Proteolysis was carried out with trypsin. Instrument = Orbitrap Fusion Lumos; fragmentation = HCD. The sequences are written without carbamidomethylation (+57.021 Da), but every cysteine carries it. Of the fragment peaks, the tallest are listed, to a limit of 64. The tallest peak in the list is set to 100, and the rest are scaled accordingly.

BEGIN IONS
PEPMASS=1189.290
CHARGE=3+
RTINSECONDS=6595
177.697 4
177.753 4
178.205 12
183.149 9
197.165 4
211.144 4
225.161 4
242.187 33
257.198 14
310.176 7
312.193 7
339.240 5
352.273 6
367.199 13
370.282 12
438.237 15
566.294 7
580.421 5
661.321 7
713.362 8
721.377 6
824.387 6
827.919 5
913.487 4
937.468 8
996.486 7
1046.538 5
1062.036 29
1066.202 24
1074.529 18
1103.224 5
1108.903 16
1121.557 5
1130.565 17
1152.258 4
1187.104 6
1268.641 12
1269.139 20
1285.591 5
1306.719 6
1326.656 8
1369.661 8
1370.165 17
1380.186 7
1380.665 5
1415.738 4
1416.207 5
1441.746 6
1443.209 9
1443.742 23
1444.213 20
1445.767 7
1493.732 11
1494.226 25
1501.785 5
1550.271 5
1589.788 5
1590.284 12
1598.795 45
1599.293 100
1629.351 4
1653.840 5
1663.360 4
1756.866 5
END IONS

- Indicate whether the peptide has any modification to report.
  No, none.

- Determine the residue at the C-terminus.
  K = lysine.

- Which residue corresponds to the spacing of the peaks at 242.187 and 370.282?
  The gap amounts to 128.095; the matching residue is lysine (K) at residue mass 128.095.

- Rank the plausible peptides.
  LKKPITFSDYIHPVCLPDRETAASLFQAGYK
ID confidence: near certain, 99%

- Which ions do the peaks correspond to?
  183.149 [internal PI-CO] | 211.144 [internal PI] | 225.161 [b2-NH3] | 242.187 [b2] | 257.198 [internal KK] | 310.176 [y2] | 312.193 [internal PIT] | 339.240 [internal KPI] | 352.273 [b3-H2O] | 367.199 [y3] | 370.282 [b3] | 438.237 [y4] | 566.294 [y5] | 580.421 [b5] | 661.321 [internal PITFSD] | 713.362 [y6] | 721.377 [y13²⁺] | 913.487 [y8] | 1062.036 [y19²⁺] | 1066.202 [y28³⁺] | 1108.903 [y29³⁺] | 1121.557 [y20-H2O²⁺] | 1130.565 [y20²⁺] | 1187.104 [y21²⁺] | 1268.641 [y22²⁺] | 1269.139 [y22²⁺ iso1] | 1369.661 [y24²⁺] | 1370.165 [y24²⁺ iso1] | 1441.746 [y13] | 1443.209 [y25²⁺] | 1493.732 [y26²⁺] | 1494.226 [y26²⁺ iso1] | 1550.271 [y27²⁺] | 1589.788 [y28-H2O²⁺] | 1590.284 [y28-NH3²⁺] | 1598.795 [y28²⁺] | 1599.293 [y28²⁺ iso1] | 1653.840 [y15]